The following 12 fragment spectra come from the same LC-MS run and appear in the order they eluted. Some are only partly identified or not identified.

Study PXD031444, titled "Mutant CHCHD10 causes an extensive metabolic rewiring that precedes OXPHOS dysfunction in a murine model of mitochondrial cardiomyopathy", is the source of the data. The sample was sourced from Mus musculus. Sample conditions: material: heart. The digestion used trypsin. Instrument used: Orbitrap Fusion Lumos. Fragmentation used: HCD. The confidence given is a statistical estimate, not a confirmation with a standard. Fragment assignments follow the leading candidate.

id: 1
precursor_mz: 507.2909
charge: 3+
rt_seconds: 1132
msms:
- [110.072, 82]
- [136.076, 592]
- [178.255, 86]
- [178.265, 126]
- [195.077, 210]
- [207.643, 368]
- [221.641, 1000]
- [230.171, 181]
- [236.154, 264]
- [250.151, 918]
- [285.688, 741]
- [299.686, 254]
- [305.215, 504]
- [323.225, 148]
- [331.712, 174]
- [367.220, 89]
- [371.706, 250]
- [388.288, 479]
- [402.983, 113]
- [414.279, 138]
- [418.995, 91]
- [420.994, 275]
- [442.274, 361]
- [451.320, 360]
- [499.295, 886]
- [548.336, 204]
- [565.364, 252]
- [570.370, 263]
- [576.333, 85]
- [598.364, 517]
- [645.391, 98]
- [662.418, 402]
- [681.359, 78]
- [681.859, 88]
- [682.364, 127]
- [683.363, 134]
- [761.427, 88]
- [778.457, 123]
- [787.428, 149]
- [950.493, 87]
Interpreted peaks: none
Possible sequences: not identified
Observed mass: 1518.851 Da

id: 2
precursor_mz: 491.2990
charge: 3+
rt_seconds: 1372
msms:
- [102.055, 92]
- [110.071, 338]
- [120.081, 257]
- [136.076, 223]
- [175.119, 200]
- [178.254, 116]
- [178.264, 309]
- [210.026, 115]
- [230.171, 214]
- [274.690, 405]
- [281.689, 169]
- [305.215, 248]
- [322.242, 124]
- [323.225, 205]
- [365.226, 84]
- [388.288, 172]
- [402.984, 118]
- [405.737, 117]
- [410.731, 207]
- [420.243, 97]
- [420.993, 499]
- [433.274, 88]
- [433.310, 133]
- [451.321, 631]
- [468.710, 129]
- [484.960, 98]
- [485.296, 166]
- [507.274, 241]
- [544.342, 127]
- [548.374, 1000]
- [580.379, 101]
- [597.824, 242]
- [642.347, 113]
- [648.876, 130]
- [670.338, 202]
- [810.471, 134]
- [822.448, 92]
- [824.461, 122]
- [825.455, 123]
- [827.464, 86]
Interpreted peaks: [(548.374, "y2"), (451.321, "y1"), (274.690, "y2²⁺"), (120.081, "imm F"), (305.215, "intact tag"), (281.689, "b2-H2O²⁺"), (485.296, "parent-H2O³⁺"), (810.471, "b4"), (433.310, "y1-H2O"), (405.737, "b4²⁺"), (580.379, "b2"), (102.055, "imm E")]
Possible sequences:
* K(+304.21)FTENPK(+304.21) [possible]
* (+304.21)-KFTENPK(+304.21) [unlikely]
Observed mass: 1470.875 Da

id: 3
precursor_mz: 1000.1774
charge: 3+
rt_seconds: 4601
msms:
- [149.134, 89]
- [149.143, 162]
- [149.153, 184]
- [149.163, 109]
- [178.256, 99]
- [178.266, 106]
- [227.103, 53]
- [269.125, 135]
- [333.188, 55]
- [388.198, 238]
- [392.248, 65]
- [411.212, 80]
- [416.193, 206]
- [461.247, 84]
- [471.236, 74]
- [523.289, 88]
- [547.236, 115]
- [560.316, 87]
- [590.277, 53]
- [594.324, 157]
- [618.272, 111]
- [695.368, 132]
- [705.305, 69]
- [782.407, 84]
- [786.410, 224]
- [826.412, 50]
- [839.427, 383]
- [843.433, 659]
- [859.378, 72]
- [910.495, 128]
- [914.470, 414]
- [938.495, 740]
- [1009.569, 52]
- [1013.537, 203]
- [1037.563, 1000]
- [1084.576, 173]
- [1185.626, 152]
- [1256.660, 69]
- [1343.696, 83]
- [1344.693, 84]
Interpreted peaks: [(1037.563, "b8"), (938.495, "b7"), (843.433, "y8"), (914.470, "y9"), (839.427, "b6"), (786.410, "y7"), (416.193, "int PGGGF"), (1013.537, "y10"), (1084.576, "y11"), (594.324, "b3"), (1185.626, "y12"), (269.125, "int PGGG"), (695.368, "b4"), (910.495, "a7"), (547.236, "int PGGGFM"), (523.289, "b2"), (560.316, "y5"), (461.247, "y4"), (1344.693, "y14 M+1"), (782.407, "b5"), (1343.696, "y14"), (1256.660, "y13"), (392.248, "b1"), (333.188, "y3"), (227.103, "int PE"), (1009.569, "a8"), (826.412, "y8-NH3")]
Possible sequences:
* (+304.21)-SMATSGVVPGGGFMASATAVAGPEVQTGR selected as M+1 [confident]
Calculated monoisotopic mass: 2996.5020 Da
Observed mass: 2997.510 Da (M+1 peak)
Order not fixed by the main ion series: P9-A15, P23-E24, T27-R29

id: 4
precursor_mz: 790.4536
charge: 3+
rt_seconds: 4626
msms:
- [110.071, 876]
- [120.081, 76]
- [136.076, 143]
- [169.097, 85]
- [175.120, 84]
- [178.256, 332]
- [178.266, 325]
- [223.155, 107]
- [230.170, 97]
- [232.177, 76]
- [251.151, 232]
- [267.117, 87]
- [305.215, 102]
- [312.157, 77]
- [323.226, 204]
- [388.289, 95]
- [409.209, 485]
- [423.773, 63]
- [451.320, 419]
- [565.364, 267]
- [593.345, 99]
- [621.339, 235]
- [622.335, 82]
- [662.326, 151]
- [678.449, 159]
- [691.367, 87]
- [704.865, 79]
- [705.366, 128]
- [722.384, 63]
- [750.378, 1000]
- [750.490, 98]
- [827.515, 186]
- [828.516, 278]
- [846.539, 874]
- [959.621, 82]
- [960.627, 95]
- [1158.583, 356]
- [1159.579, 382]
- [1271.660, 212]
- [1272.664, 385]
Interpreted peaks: [(750.378, "b4"), (110.071, "imm H"), (846.539, "y5"), (409.209, "int PPVD"), (451.320, "y1"), (1272.664, "b9 M+1"), (1159.579, "b8 M+1"), (1158.583, "b8"), (565.364, "y2"), (621.339, "b3"), (251.151, "int IH"), (1271.660, "b9"), (678.449, "y3"), (705.366, "b10²⁺ M+1"), (223.155, "int IH-CO"), (305.215, "intact tag"), (593.345, "a3"), (960.627, "y6 M+1"), (169.097, "int PA"), (959.621, "y6"), (704.865, "b10²⁺"), (312.157, "int PVD"), (423.773, "y5²⁺"), (722.384, "a4")]
Possible sequences:
* (+304.21)-C(+57.02)GVEPPVDIHLPALNK(+304.21) selected as M+2 [confident]
Calculated monoisotopic mass: 2366.3277 Da
Observed mass: 2368.339 Da (M+2 peak)
Order not fixed by the main ion series: C1-V3, P5-D8, P12-A13

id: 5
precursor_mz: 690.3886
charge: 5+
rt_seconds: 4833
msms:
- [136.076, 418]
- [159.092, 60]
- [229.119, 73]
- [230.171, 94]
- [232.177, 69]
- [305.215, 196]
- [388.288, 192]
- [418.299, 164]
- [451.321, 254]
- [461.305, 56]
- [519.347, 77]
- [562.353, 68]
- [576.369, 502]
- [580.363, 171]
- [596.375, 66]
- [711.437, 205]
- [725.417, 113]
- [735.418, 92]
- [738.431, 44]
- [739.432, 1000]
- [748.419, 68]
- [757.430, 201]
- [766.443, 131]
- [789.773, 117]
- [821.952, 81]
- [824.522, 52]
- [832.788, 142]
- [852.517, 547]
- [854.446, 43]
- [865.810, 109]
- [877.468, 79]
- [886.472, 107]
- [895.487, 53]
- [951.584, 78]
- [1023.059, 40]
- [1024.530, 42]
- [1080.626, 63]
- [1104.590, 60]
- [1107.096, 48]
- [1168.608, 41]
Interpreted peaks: [(739.432, "b4"), (852.517, "b5"), (576.369, "b3"), (136.076, "imm Y"), (451.321, "y1"), (711.437, "a4"), (757.430, "y7²⁺"), (305.215, "intact tag"), (580.363, "y2"), (418.299, "b1"), (832.788, "y12³⁺"), (766.443, "y3"), (789.773, "y11³⁺"), (725.417, "int EYK(+304.21)"), (865.810, "y13³⁺"), (886.472, "y9²⁺"), (735.418, "y10³⁺"), (821.952, "y8²⁺"), (877.468, "y4-H2O"), (951.584, "b6"), (519.347, "b2"), (229.119, "int VE"), (562.353, "y2-H2O"), (748.419, "int K(+304.21)EEG"), (596.375, "int YK(+304.21)"), (1080.626, "b7"), (159.092, "imm W"), (895.487, "y4"), (824.522, "a5"), (1024.530, "y5")]
Possible sequences:
* (+304.21)-ITGYIVEYK(+304.21)EEGK(+304.21)EEWEK(+304.21) selected as M+1 [confident]
Calculated monoisotopic mass: 3445.9127 Da
Observed mass: 3446.907 Da (M+1 peak)
Order not fixed by the main ion series: G12-K13

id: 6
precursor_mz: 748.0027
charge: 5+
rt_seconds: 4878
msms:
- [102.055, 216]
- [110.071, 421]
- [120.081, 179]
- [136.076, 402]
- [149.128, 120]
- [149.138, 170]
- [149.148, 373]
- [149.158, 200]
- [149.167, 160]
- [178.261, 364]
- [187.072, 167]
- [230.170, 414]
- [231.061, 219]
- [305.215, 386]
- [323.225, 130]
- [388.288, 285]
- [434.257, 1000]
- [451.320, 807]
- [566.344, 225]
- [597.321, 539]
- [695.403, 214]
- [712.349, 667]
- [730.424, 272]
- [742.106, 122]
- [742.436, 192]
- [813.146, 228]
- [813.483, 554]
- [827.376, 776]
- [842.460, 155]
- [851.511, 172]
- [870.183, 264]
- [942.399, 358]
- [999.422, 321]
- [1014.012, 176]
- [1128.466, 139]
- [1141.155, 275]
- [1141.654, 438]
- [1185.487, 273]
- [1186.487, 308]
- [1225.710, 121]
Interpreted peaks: [(434.257, "b1"), (451.320, "y1"), (827.376, "b4"), (712.349, "b3"), (813.483, "y15³⁺ M+1"), (597.321, "b2"), (110.071, "imm H"), (136.076, "imm Y"), (305.215, "intact tag"), (942.399, "b5"), (999.422, "b6"), (1186.487, "b8 M+1"), (1185.487, "b8"), (730.424, "y7²⁺"), (813.146, "y15³⁺"), (566.344, "y2"), (231.061, "int DD"), (102.055, "imm E"), (120.081, "imm F"), (187.072, "int GE"), (842.460, "y4"), (1128.466, "b7")]
Possible sequences:
* (+304.21)-EYDDN(+0.98)GEGITIFRPLHLANK(+304.21)FEDK(+304.21) selected as M+1 [probable]
Calculated monoisotopic mass: 3733.9773 Da
Observed mass: 3734.977 Da (M+1 peak)
Order not fixed by the main ion series: T10-L17, A18-K20, F21-E22

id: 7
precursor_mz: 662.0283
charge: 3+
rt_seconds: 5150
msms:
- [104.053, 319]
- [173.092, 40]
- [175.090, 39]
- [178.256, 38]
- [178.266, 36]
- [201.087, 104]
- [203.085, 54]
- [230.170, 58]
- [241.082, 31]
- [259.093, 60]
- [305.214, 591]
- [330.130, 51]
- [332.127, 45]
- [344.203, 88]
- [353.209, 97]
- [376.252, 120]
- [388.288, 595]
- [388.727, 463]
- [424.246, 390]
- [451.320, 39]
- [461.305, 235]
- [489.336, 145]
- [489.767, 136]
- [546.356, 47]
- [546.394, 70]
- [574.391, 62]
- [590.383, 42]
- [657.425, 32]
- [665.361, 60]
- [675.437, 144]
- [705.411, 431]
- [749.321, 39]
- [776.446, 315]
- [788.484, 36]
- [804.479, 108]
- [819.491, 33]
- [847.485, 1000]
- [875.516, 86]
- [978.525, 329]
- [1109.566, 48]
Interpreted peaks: [(847.485, "b6"), (305.214, "intact tag"), (705.411, "b4"), (978.525, "b7"), (104.053, "imm M"), (776.446, "b5"), (489.336, "b2"), (675.437, "y3"), (376.252, "b1"), (804.479, "y4"), (201.087, "int AE"), (875.516, "y5"), (546.394, "y2-H2O"), (203.085, "int AM"), (1109.566, "b8"), (332.127, "int MAE"), (590.383, "b3"), (173.092, "int AE-CO"), (175.090, "int AM-CO"), (451.320, "y1"), (819.491, "a6"), (657.425, "y3-H2O"), (241.082, "int EE(-18.01)")]
Possible sequences:
* (+304.21)-AITDAAMMAEE(-18.01)LK(+304.21) [likely]
Observed mass: 1983.063 Da

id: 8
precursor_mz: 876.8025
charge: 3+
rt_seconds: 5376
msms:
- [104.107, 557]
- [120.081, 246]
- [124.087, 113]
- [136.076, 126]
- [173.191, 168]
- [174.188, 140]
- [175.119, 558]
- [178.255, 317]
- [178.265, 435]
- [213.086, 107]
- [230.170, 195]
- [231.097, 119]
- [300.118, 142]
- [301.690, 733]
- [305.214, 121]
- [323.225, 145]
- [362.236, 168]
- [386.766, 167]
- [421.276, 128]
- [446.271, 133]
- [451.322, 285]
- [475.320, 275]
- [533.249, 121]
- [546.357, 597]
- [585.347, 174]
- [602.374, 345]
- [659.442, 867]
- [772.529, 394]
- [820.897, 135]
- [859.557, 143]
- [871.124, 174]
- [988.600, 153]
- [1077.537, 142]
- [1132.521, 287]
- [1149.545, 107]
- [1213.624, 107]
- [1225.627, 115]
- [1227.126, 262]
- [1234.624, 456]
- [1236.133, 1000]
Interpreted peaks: [(659.442, "b4"), (301.690, "y5²⁺"), (546.357, "b3"), (175.119, "y1"), (772.529, "b5"), (602.374, "y5"), (1132.521, "y10-NH3"), (475.320, "b2"), (1227.126, "b20²⁺"), (120.081, "imm F"), (585.347, "y5-NH3"), (362.236, "b1"), (988.600, "b7"), (859.557, "b6"), (305.214, "intact tag"), (231.097, "int ET"), (213.086, "int ET-H2O"), (1149.545, "y10")]
Possible sequences:
* (+304.21)-GLAILSETEFLSC(+57.02)ANDASIRR selected as M+1 [confident]
Calculated monoisotopic mass: 2626.3709 Da
Observed mass: 2627.386 Da (M+1 peak)
Order not fixed by the main ion series: T8-L11, S12-D16, A17-R20

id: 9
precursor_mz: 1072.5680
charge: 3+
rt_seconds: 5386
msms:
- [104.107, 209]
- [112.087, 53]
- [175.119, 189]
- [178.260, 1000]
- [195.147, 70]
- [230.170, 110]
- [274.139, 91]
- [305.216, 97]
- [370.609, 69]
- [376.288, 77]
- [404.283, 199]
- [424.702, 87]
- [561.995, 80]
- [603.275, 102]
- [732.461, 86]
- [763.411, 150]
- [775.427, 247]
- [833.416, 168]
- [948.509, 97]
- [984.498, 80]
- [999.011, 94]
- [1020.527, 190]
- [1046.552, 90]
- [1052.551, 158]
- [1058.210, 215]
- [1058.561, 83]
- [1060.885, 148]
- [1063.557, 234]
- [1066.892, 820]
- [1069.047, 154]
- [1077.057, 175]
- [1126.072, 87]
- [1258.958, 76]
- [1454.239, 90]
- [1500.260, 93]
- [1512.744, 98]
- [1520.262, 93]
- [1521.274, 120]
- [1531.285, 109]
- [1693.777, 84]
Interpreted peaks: [(775.427, "y13²⁺"), (1063.557, "b7"), (404.283, "b1"), (175.119, "y1"), (833.416, "b12²⁺"), (763.411, "y7"), (305.216, "intact tag"), (732.461, "b4"), (376.288, "a1"), (112.087, "imm R-NH3")]
Possible sequences:
* (+304.21)-VTNLSEDTRETDLQELFRPFGSISR selected as M+1 [probable]
Calculated monoisotopic mass: 3213.6591 Da
Observed mass: 3214.682 Da (M+1 peak)
Order not fixed by the main ion series: T2-L4, S5-D7, T8-D12, L13-R18, P19-S24

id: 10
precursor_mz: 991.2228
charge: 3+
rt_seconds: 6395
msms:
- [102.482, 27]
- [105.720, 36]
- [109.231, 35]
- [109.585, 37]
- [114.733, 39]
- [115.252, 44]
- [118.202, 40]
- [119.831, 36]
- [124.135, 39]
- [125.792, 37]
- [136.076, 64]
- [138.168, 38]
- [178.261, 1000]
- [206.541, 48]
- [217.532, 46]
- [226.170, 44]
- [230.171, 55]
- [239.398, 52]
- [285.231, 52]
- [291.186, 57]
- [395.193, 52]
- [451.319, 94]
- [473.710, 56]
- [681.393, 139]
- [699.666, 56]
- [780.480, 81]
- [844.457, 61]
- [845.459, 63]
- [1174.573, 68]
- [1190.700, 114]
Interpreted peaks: [(681.393, "b3"), (1190.700, "y8"), (451.319, "y1"), (780.480, "y4"), (1174.573, "b7"), (136.076, "imm Y"), (845.459, "b4 M+1"), (844.457, "b4")]
Possible sequences:
* (+304.21)-TFQYQDSLPSLPVPALEESLK(+304.21) selected as M+1 [probable]
Calculated monoisotopic mass: 2969.6247 Da
Observed mass: 2970.647 Da (M+1 peak)
Order not fixed by the main ion series: T1-Q3, Q5-S7, L8-V13, P14-E17, E18-L20

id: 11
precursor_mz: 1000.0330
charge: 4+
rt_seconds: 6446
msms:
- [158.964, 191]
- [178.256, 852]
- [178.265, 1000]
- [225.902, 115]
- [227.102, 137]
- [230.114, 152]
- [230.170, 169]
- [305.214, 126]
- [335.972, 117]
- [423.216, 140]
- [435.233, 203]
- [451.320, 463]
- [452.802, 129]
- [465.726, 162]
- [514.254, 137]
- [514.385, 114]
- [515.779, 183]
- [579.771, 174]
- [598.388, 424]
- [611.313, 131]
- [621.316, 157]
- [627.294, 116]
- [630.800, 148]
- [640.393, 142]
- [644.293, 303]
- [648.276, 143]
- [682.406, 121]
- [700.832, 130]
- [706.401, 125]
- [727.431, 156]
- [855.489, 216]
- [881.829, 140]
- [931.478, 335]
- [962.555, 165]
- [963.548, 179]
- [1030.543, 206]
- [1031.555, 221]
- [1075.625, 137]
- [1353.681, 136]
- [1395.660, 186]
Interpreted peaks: [(451.320, "y1"), (644.293, "b9²⁺"), (579.771, "b8²⁺"), (465.726, "b6²⁺"), (514.254, "b7²⁺"), (700.832, "b10²⁺"), (305.214, "intact tag")]
Possible sequences:
* (+304.21)-AHEAC(+57.02)GPMEIDSALNTVQTLK(+304.21)NELQDAK(+304.21) selected as M+1 [possible]
Observed mass: 3996.103 Da (M+1 peak)

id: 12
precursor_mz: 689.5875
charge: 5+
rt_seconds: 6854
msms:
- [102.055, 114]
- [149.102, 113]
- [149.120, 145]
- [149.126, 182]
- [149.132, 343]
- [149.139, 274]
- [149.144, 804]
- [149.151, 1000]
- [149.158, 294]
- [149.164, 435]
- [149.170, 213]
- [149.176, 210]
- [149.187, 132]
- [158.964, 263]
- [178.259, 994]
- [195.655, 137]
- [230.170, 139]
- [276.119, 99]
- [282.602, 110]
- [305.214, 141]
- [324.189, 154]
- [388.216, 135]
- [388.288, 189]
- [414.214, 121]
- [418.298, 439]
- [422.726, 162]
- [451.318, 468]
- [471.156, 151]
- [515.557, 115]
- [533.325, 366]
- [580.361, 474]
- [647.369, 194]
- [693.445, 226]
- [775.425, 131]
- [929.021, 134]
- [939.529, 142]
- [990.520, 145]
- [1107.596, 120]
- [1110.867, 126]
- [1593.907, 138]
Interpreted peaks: [(580.361, "y2"), (451.318, "y1"), (418.298, "b1"), (533.325, "b2"), (693.445, "y3"), (647.369, "b3"), (990.520, "b6"), (305.214, "intact tag"), (775.425, "b4"), (102.055, "imm E")]
Possible sequences:
* (+304.21)-IDNQSQPLGNK(+304.21)VEMEIVNMLEK(+304.21) selected as M+2 [likely]
* (+304.21)-IDNQSQPLGNK(+304.21)VEMEIVN(+0.98)MLEK(+304.21) selected as M+1 [unlikely]
Observed mass: 3442.901 Da (M+2 peak)